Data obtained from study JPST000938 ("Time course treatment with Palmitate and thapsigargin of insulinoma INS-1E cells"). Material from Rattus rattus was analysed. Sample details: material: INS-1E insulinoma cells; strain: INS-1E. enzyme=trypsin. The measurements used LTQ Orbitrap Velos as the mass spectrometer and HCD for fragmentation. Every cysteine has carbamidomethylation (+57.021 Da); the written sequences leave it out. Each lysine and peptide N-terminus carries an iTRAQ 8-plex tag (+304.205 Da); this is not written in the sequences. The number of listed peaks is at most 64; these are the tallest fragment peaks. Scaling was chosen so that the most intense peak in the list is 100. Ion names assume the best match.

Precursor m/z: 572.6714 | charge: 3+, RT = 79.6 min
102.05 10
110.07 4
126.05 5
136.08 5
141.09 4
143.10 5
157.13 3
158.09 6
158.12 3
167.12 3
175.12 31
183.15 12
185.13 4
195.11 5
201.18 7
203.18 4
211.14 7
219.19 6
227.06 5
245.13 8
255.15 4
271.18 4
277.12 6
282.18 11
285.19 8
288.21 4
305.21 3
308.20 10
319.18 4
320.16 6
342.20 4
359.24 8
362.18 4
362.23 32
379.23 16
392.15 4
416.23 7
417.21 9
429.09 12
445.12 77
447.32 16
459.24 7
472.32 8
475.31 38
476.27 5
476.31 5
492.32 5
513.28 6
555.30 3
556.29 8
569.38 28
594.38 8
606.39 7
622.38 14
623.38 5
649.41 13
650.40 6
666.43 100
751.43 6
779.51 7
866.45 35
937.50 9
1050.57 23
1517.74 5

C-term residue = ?
Arginine (R)

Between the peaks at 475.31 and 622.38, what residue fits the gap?
A residue mass of 147.07, that of phenylalanine (F), matches the observed gap of 147.07.

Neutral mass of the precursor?
Applying (m/z − 1.00728) × 3 yields 1714.992 Da.

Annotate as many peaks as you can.
175.12  y1
288.21  y2
359.24  y3
472.32  y4
569.38  y5
285.19  y5++
666.43  y6
779.51  y7
362.23  b1
475.31  b2
622.38  b3
751.43  b4
866.45  b5
937.50  b6
1050.57  b7
158.09  y1-NH3
271.18  y2-NH3
649.41  y6-NH3
447.32  a2
594.38  a3
157.13  int(AL-CO)
167.12  int(PP-CO)
183.15  int(LP-CO)
185.13  int(AL)
195.11  int(PP)
211.14  int(LP)
277.12  int(FE)
282.18  int(ALP)
308.20  int(LPP)
379.23  int(ALPP)
392.15  int(FED)
492.32  int(PPIAL)
102.05  immonium E
305.21  cleaved tag
476.31  b2 isotope
623.38  b3 isotope
650.40  y6-NH3 isotope

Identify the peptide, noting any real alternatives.
GLFEDALPPIALR
Reliability: 0.99